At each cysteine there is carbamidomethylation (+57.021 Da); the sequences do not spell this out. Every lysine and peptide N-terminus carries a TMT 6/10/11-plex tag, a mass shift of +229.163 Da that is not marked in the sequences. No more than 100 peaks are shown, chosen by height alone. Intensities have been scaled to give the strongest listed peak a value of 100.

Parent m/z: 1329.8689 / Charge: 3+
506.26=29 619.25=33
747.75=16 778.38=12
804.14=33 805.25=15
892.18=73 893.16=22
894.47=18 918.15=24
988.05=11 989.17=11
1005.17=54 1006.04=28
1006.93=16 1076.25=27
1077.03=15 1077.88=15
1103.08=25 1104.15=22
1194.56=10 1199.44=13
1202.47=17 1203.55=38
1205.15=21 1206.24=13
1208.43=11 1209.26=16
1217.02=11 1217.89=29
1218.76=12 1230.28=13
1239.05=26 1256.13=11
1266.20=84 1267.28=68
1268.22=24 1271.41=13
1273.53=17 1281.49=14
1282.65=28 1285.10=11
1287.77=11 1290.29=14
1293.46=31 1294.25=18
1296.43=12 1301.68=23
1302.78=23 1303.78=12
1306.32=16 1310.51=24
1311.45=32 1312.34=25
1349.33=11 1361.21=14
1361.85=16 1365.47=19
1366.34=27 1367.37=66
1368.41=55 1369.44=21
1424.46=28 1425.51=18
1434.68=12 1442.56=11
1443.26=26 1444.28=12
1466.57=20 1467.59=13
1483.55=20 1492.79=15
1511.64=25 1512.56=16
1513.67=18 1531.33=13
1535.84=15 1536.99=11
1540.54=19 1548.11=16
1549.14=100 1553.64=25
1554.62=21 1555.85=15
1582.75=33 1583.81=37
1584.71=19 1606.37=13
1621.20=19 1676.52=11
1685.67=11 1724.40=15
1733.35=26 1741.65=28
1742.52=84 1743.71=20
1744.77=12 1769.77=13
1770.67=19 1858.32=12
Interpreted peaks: y5 at 619.25 | y7 at 804.14 | y8 at 918.15 | y9 at 1005.17 | y10 at 1076.25 | y11 at 1205.15 | y12 at 1365.47 | y13 at 1466.57 | y14 at 1553.64 | y24++ at 1310.51 | y25++ at 1361.21 | y26++ at 1442.56 | y30++ at 1685.67 | b5 at 892.18 | b19++ at 1217.89 | b27++ at 1621.20 | b26-H2O++ or b12 at 1583.81 | y7 M+1 at 805.25 | b5 M+1 at 893.16 | y9 M+1 at 1006.04 | y11 M+1 at 1206.24 | y13 M+1 at 1467.59 | y14 M+1 at 1554.62
Matches:
1) VCECNPN[Deamidated]YTGSACDCSLDTSTCEASNGQICNGR (confidence 40%)
2) VCECN[Deamidated]PNYTGSACDCSLDTSTCEASNGQICNGR (confidence 20%)
3) VCECNPNYTGSACDCSLDTSTCEASNGQICNGR picked at isotope +1 (confidence 5%)
Precursor neutral mass: 3986.585 Da

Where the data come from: The biological material was derived from Homo sapiens. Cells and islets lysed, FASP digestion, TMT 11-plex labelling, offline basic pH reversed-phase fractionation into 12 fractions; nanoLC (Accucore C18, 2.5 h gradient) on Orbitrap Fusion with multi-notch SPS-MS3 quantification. Sample details: run type: fraction series; material: hiPSC-derived pancreatic endocrine cells and adult pancreatic islets (mixed in TMT pool); extract: basic pH reversed-phase peptide fraction. Digest: trypsin. Fragmentation was carried out by CID, with Orbitrap Fusion as the instrument. The fragment scans are low resolution (about ±0.5 m/z).